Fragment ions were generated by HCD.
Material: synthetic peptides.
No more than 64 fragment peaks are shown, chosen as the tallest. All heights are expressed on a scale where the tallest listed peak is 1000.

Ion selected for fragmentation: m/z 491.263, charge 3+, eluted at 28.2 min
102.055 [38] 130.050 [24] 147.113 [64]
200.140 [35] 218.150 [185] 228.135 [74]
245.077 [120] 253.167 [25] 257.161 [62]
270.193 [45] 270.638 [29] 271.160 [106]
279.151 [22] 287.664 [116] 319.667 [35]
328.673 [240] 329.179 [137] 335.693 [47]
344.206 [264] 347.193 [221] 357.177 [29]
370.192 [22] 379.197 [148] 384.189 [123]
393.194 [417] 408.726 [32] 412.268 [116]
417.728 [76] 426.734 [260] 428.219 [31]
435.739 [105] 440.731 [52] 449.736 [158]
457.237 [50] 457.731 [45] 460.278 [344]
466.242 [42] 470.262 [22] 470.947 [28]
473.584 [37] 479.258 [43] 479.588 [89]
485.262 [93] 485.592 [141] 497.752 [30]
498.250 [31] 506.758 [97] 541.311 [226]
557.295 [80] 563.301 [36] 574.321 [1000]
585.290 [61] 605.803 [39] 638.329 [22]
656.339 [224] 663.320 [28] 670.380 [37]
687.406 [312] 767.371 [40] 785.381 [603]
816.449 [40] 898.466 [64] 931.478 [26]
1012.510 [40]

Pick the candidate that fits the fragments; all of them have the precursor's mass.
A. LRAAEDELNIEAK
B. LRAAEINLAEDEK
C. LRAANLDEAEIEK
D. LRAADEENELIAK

The answer is A. The b and y ions that match come to 25 for A, 7 for B, 3 for C and 12 for D.

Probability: 99%
Annotated peaks: 574.321 [y5] | 785.381 [b7] | 393.194 [b7(2+)] | 460.278 [y4] | 687.406 [y6] | 344.206 [y6(2+)] | 328.673 [b6(2+)] | 541.311 [b5] | 656.339 [b6] | 347.193 [y3] | 218.150 [y2] | 449.736 [b8(2+)] | 485.592 [prec-17(3+)] | 329.179 [y3-18] | 384.189 [b7-18(2+)] | 245.077 [internal-ED] | 412.268 [b4] | 287.664 [y5(2+)] | 271.160 [b5(2+)] | 506.758 [b9(2+)] | 485.262 [prec-18(3+)] | 557.295 [y5-17] | 228.135 [internal-LN] | 898.466 [b8] | 147.113 [y1] | 440.731 [b8-18(2+)] | 457.237 [y8-18(2+)] | 335.693 [y6-17(2+)] | 457.731 [y8-17(2+)] | 270.193 [b2] | 466.242 [y8(2+)] | 1012.510 [b9] | 767.371 [b7-18] | 816.449 [y7] | 102.055 [Imm-E] | 670.380 [y6-17] | 563.301 [b10(2+)] | 319.667 [b6-18(2+)] | 200.140 [y2-18] | 408.726 [y7(2+)] | 498.250 [b9-17(2+)] | 497.752 [b9-18(2+)] | 357.177 [internal-ELN] | 931.478 [y8] | 253.167 [b2-17] | 470.262 [internal-ELNI] | 279.151 [y5-17(2+)] | 638.329 [b6-18]